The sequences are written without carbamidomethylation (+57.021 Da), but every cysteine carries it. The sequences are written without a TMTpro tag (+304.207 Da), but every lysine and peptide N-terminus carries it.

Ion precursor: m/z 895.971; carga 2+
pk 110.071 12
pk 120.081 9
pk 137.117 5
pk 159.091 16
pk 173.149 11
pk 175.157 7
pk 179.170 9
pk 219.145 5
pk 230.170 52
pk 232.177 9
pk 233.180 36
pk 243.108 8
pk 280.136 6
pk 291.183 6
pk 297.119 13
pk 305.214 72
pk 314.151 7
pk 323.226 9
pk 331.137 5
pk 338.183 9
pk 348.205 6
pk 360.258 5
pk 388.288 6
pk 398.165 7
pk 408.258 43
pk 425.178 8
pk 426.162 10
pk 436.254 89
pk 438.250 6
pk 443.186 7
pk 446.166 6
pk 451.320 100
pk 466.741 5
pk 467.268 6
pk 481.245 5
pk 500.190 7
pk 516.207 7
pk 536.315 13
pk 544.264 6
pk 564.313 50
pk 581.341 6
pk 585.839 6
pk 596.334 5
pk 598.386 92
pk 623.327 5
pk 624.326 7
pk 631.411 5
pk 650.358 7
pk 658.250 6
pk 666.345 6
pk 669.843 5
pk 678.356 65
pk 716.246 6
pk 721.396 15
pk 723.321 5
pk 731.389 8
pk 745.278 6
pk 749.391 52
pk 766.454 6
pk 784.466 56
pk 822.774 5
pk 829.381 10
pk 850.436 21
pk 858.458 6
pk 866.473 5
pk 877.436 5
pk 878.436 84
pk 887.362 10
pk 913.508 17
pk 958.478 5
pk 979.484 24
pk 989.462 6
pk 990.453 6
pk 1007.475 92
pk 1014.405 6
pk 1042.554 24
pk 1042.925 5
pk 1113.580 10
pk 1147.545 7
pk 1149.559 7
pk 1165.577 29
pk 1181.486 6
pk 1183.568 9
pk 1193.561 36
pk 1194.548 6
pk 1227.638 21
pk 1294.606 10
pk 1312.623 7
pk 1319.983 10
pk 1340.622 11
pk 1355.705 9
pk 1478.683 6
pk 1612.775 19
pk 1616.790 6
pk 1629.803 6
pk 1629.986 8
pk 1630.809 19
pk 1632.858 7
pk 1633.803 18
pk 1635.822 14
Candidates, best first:
* MQNAEEWFK [0.99]
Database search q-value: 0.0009; Measured neutral mass: 1789.927 Da; Peptide ends: one end was not made by the enzyme
Assigned peaks:
120.08: F immonium
159.09: W immonium
243.11: internal QN
305.21: tag ion
408.26: a1
436.25: b1
443.19: internal QNAE
451.32: y1
516.21: internal AEEW
536.32: a2
564.31: b2
598.39: y2
650.36: a3
669.84: y8-NH3^2+
678.36: b3
721.40: a4
731.39: b4-H2O
749.39: b4
766.45: y3-H2O
784.47: y3
850.44: a5
878.44: b5
913.51: y4
979.48: a6
989.46: b6-H2O
990.45: b6-NH3
1007.48: b6
1042.55: y5
1113.58: y6
1193.56: b7
1227.64: y7
1312.62: a8
1340.62: b8
1355.71: y8

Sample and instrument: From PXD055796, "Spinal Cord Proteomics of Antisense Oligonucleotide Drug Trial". The sample was taken from Homo sapiens. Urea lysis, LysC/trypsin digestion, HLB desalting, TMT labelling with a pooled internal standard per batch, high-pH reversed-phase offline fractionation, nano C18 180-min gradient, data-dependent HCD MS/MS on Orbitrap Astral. Sample conditions: run type: fraction series; material: spinal cord tissue; extract: high-pH reversed-phase peptide fraction; fraction: 86. Digestion protease: trypsin. Tandem mass spectra were obtained on Orbitrap Astral by means of HCD fragmentation.